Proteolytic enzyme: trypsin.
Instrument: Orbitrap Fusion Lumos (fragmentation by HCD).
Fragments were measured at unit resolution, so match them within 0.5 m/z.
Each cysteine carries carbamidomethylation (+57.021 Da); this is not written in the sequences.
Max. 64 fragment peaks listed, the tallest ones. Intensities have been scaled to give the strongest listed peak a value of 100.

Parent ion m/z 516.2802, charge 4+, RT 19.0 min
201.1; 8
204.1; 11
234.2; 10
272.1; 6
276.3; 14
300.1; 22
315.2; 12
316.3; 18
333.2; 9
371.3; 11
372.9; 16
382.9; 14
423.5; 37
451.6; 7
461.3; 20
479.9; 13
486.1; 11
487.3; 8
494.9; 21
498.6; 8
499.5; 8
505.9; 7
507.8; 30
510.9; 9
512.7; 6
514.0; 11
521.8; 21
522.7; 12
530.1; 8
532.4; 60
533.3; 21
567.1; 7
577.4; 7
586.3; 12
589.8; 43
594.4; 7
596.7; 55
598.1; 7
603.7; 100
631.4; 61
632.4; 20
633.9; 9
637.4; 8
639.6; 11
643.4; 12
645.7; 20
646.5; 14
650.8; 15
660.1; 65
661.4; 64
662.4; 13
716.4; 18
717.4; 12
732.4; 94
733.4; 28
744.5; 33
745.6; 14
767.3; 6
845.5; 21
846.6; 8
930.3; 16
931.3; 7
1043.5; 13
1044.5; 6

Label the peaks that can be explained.
y2 +GK = 204.1, y4 +KE = 461.3, y5 +A = 532.4, y6 +V = 631.4, y7 +L = 744.5, y7++ = 372.9, y12++ = 661.4, b2 +FK = 276.3, b7++ = 371.3, b10++ +EGD = 521.8, b11++ +Y = 603.7, b12++ +L = 660.1, b13++ +L = 716.4, b17++ = 930.3, b6-H2O = 586.3, b10-H2O++ = 512.7, b11-H2O++ = 594.4, b3-H2O or y3-H2O = 315.2, y3 or b3 = 333.2, y9++ or y14+++ = 510.9, y17+++ or y11++ = 596.7, y6 isotope = 632.4, y7 isotope = 745.6

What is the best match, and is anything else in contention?
FKGTVAHEGDYLLVAKEGK
Assignment confidence: near certain

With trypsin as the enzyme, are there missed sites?
2: after K2 and K16.